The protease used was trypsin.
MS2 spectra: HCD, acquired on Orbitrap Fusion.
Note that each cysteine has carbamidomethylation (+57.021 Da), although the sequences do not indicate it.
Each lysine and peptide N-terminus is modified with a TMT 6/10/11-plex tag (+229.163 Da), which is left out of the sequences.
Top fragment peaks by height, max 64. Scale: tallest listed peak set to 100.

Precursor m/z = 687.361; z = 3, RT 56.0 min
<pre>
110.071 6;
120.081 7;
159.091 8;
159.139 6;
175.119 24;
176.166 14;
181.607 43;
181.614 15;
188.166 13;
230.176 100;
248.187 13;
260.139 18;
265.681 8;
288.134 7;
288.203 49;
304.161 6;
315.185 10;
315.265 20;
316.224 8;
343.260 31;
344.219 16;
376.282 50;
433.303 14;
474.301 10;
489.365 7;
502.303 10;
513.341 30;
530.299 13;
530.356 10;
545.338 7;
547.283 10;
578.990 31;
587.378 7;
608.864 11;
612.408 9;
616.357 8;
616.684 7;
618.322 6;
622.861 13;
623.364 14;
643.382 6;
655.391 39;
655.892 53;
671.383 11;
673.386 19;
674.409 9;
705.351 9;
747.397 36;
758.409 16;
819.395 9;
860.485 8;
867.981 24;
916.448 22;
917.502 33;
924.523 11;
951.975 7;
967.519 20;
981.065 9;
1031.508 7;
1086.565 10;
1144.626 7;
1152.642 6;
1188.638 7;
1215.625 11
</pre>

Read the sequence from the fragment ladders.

The precursor at m/z 687.361 with charge 3+ has a neutral mass of 2059.061 Da.

The y series goes from the C-terminus, and its starting value is water plus a proton (19.018):
y1 175.119: +156.101 = R
y2 288.203: +113.084 = L/I
y? 547.283: +259.080 = possibly C(+57.02) + V, or M + Q (order not shown)
y? 618.322: +71.039 = A
y? 705.351: +87.029 = S
y? 819.395: +114.044 = N
y? 916.448: +97.053 = P
The gap from the last y ion to the whole peptide (MH+) is 1143.62, which corresponds to a stretch of undetermined residues

In the b series, reading runs from the N-terminus and begins at a proton (1.007):
b1 343.260: +342.253 = L/I with the terminal +229.16
b2 474.301: +131.041 = M
b3 545.338: +71.037 = A
b5 747.397: +202.059 = possibly A + M, or D + S (order not shown)
b6 860.485: +113.088 = L/I
b7 917.502: +57.017 = G
b9 1144.626: +227.124 = possibly A + R, or L/I + N, or Q + V (order not shown)

The steps fix LMA[202.059]LG[227.124]PNSA[259.080]LR, where a mass stands for residues that they leave open. Read L as L or I.

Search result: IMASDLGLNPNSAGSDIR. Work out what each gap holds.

202.059 = SD (calculated 202.059)
227.124 = LN (calculated 227.127)
259.080 = GSD (calculated 259.080)
Whole peptide: calculated 2059.057 Da, measured 2059.061.

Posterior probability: 99%
Assignments: y2 at 288.203; b5 at 747.397; b7 at 917.502; b1 at 343.260; y1 at 175.119; y9 at 916.448; a1 at 315.265; y5 at 547.283; b2 at 474.301; y7 at 705.351; y8 at 819.395; b6 at 860.485; b9 at 1144.626; b3 at 545.338; y6 at 618.322